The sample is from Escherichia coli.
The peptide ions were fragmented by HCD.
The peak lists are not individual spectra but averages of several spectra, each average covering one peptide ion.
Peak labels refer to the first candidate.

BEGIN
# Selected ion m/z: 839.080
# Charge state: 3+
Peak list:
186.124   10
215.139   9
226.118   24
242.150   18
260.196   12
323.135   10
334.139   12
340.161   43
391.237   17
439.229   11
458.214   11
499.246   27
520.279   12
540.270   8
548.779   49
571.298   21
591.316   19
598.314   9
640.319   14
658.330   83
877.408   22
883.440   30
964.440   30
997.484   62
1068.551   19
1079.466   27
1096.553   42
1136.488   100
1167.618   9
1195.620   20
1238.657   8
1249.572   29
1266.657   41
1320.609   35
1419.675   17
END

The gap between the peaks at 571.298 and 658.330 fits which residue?
Here the gap is 87.032, a match for serine (S) with its residue mass of 87.032.

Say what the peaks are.
226.118: int PQ | 242.150: int AIG | 260.196: y2 | 340.161: int PQN | 391.237: y3 | 439.229: int PQNV | 458.214: b3 | 499.246: b8++ | 520.279: y4 | 540.270: b9-NH3++ | 548.779: b9++ | 571.298: b4 | 591.316: y5 | 598.314: b10++ | 640.319: b5-H2O | 658.330: b5 | 877.408: y8 | 883.440: b7 | 964.440: y9 | 997.484: b8 | 1068.551: a9 | 1079.466: y10 | 1096.553: b9 | 1136.488: y11 | 1167.618: a10 | 1195.620: b10 | 1238.657: a11 | 1249.572: y12 | 1266.657: b11 | 1320.609: y13 | 1419.675: y14

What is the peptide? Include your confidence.
RWDLSPQNVVAIGDSGNDAEMLK 0.99

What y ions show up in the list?
y2, y3, y4, y5, y8, y9, y10, y11, y12, y13 and y14.

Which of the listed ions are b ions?
b3, b4, b5, b7, b8, b9, b10 and b11.

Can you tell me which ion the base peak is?
m/z 1136.488, ion y11, the last 11 residues (GDSGNDAEMLK), charge 1+.

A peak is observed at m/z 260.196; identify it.
The peak at m/z 260.196 is assigned to y2, which represents the last 2 residues (LK), charge 1+.